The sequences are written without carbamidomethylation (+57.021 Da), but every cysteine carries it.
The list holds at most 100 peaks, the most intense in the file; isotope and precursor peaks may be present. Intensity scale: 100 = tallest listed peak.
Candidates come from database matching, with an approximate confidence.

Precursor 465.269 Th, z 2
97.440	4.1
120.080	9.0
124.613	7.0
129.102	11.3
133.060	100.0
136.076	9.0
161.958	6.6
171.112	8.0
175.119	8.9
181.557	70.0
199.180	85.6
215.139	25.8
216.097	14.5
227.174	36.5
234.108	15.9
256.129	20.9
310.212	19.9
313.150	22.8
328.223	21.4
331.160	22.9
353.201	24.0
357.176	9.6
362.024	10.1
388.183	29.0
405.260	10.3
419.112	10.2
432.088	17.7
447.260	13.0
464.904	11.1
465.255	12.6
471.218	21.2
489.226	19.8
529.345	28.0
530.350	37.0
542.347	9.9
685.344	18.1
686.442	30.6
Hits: {"IITLTGPTN": 0.99}
Formula: C41H72N10O14 | Monoisotopic mass: 928.5229 Da | Explained intensity: 59% | Bond coverage: 7 of 8 | Source protein: Poly(rC)-binding protein 1 (Pcbp1, P60335) | Residues: 58-66 | Organism: Mus musculus | Precursor neutral mass: 928.523 Da | Peptide ends: one end was not made by the enzyme | Order not shown by the fragments: none
Ion assignments: 133.060 (y1), 234.108 (y2), 331.160 (y3), 388.183 (y4), 489.226 (y5), 227.174 (b2), 328.223 (b3), 542.347 (b5), 216.097 (y2-18), 313.150 (y3-18), 471.218 (y5-18), 685.344 (y7-18), 310.212 (b3-18), 199.180 (a2), 215.139 (IT internal), 256.129 (TGP internal), 357.176 (TGPT internal)

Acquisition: Taxonomy: Mus musculus. Experimental condition: strain: immortalized bone-marrow-derived macrophages (iBMDM); material: cells; genotype: AOAH knockout; treatment: Pam3CSK4 priming then transfected Kdo2-lipid A (double stimulation); time: 6 h priming then 24 h transfection. Digestion was done with trypsin. The measurements used LTQ Orbitrap Elite as the mass spectrometer and HCD for fragmentation.